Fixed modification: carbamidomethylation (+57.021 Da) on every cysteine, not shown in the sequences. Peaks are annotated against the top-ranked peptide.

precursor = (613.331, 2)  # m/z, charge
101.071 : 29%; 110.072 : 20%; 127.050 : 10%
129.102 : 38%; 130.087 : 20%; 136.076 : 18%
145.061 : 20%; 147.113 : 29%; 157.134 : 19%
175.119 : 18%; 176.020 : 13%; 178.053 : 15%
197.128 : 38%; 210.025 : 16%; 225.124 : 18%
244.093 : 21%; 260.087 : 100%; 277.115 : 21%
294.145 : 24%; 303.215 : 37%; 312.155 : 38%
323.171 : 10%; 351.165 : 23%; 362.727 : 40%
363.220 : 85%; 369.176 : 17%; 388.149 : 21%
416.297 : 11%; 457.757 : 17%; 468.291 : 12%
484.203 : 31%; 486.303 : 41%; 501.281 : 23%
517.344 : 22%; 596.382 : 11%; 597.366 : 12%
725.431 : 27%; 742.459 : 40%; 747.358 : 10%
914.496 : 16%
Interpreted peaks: 101.071 = imm(Q), 127.050 = internal-SG-H2O, 129.102 = y_1-H2O, 130.087 = y_1-NH3, 145.061 = internal-SG, 147.113 = y_1, 197.128 = a_2, 225.124 = b_2, 244.093 = internal-DQ, 260.087 = internal-SGD, 294.145 = b_3-H2O, 303.215 = y_2, 312.155 = b_3, 351.165 = b_4-H2O, 362.727 = y_6-H2O++, 363.220 = y_6-NH3++, 369.176 = b_4, 388.149 = internal-SGDQ, 416.297 = y_3, 457.757 = y_8++, 468.291 = internal-PTIR, 484.203 = b_5, 517.344 = y_4, 596.382 = y_5-H2O, 597.366 = y_5-NH3, 725.431 = y_6-NH3, 742.459 = y_6, 914.496 = y_8
Match: (-17.03)-QLSGDQPTIRK
Est. probability: 99%
Close rivals: none close
Formula: C52H88N16O18
Monoisotopic mass: 1224.6463 Da
Bonds covered: 8 of 10
Protein's organism: Homo sapiens
Measured neutral mass: 1224.647 Da
Stretches of unproven order: Q1-L2, Q6-P7

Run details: Taxon: Homo sapiens. Sample conditions: run type: fraction series; material: post-mortem brain tissue; clinical group: dementia; fraction: ERLIC fraction 06. Proteins were proteolysed with trypsin. Ion dissociation was performed by HCD.